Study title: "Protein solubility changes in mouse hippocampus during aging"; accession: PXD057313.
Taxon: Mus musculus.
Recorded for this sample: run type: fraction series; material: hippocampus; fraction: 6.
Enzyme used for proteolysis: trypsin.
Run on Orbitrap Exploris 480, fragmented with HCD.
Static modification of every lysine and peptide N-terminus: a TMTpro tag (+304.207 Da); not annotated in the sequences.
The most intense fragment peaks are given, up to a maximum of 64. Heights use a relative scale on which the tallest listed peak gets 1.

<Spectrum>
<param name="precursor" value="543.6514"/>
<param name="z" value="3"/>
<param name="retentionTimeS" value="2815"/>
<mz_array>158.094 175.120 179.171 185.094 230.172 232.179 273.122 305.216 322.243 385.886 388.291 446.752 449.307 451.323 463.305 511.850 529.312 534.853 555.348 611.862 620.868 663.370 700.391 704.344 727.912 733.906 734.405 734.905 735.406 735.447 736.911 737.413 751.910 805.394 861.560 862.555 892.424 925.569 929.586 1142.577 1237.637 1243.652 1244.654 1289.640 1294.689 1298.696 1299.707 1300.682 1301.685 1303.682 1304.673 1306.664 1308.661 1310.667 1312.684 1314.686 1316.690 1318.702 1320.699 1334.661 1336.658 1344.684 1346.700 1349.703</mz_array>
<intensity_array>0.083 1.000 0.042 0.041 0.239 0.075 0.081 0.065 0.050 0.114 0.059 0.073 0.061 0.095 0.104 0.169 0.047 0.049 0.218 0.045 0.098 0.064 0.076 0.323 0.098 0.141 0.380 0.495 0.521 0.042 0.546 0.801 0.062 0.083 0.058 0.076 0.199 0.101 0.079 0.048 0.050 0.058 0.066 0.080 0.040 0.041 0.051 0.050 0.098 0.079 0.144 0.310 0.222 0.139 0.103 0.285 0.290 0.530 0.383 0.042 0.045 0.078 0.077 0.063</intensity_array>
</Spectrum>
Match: KSTPSMVDR
Confidence: 99%
Modified residues: only the fixed ones
Mass error: +6.8 ppm
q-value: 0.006
From protein: Tetratricopeptide repeat protein 39C (Ttc39c, Q8VE09)
Position in protein: 117-125
Protein's organism: Mus musculus
Order not shown by the fragments: P4-S5, V7-D8
Identified fragments: {"175.120": "y1", "704.344": "y6", "555.348": "b5^2", "892.424": "y8", "463.305": "b3^2", "727.912": "b8^2", "620.868": "b6^2", "158.094": "y1-17", "805.394": "y7", "273.122": "y2-17", "305.216": "whole tag", "611.862": "b6-18^2"}